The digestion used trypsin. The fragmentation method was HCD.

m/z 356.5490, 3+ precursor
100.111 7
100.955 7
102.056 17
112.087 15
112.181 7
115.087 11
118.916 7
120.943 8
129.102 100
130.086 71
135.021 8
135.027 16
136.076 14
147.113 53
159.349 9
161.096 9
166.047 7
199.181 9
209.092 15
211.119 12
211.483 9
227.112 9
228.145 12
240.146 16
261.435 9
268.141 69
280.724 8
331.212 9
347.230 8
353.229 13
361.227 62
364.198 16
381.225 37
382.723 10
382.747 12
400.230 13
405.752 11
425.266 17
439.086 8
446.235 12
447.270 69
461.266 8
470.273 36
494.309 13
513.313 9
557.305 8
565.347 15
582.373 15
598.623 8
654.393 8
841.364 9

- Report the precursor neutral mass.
  1066.625 Da, which is the difference m/z − 1.00728 multiplied by 3.

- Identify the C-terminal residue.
  Lysine (K)

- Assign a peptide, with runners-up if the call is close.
  [Gln->pyro-Glu]-QRLLARAEK
Estimated probability: 99%

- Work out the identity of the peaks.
  147.113 = y1+, 268.141 = b2+, 381.225 = b3+, 494.309 = b4+, 565.347 = b5+, 361.227 = b6++, 461.266 = b8++, 129.102 = y1-H2O+, 130.086 = y1-NH3+, 557.305 = y5-NH3+, 364.198 = b3-NH3+, 240.146 = a2+, 353.229 = a3+, 102.056 = E immonium, 112.087 = R-NH3 immonium

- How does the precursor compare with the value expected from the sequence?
  The deviation from the calculated m/z of 356.5489 is +0.4 ppm.